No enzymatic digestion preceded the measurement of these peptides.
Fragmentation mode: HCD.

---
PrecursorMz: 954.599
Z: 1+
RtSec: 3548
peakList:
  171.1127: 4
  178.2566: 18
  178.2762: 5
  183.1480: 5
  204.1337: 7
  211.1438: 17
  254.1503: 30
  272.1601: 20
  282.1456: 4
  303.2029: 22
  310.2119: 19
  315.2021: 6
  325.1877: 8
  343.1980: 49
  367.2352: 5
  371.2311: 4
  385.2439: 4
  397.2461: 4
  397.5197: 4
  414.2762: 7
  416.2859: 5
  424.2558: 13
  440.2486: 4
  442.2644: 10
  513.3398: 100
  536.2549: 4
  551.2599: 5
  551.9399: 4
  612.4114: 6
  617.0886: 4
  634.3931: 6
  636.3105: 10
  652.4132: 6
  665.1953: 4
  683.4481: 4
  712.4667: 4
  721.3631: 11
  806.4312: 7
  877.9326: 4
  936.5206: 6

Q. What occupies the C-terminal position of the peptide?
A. K, lysine.

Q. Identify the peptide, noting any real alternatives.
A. ATVAVPLVGK - high

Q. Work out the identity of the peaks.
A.
204.1337 → y2
303.2029 → y3
416.2859 → y4
513.3398 → y5
612.4114 → y6
683.4481 → y7
272.1601 → b3
343.1980 → b4
442.2644 → b5
652.4132 → b7
424.2558 → b5-H2O
634.3931 → b7-H2O
315.2021 → a4
171.1127 → internal VA
183.1480 → internal PL-CO
211.1438 → internal PL
310.2119 → internal VPL
367.2352 → internal VAVP
371.2311 → internal TVAV

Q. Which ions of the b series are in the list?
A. b3, b4, b5 and b7.